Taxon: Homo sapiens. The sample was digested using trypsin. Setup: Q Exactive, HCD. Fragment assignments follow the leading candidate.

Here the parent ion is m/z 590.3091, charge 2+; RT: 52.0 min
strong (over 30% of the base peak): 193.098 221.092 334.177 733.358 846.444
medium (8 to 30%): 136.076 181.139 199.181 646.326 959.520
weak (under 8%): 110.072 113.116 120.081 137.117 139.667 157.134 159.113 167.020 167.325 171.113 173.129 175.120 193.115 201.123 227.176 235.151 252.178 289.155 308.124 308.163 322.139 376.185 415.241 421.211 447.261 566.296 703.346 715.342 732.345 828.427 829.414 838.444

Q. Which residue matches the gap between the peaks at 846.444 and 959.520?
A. Subtraction gives 113.076, which matches the residue mass of leucine or isoleucine (L/I) (113.084).

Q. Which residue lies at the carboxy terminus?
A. The residue is arginine (R).

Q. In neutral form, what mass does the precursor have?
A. The calculation (m/z − 1.00728) × 2 returns 1178.604 Da.

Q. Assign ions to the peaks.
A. 136.08 Y immonium; 173.13 int(IS-CO); 181.14 y1; 193.10 a2; 199.18 int(LI-CO); 201.12 int(IS); 221.09 b2; 227.18 int(LI); 235.15 y2-NH3; 252.18 y2; 322.14 int(SYA); 334.18 b3; 415.24 y3; 447.26 b4; 646.33 y6; 715.34 y7-H2O; 733.36 y7; 828.43 y8-H2O; 829.41 y8-NH3; 846.44 y8; 959.52 y9

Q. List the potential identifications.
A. GYLISGSSYAR[Label:13C(6)]
Confidence: 99%

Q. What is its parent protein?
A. Cullin-associated NEDD8-dissociated protein 1 (CAND1, Q86VP6), residues 972 to 982.

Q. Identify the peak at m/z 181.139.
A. m/z 181.139 is labelled y1, which refers to the last residue (R), charge 1+.

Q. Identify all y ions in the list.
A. y1, y2, y3, y6, y7, y8 and y9.

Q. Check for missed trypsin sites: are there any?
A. No missed sites.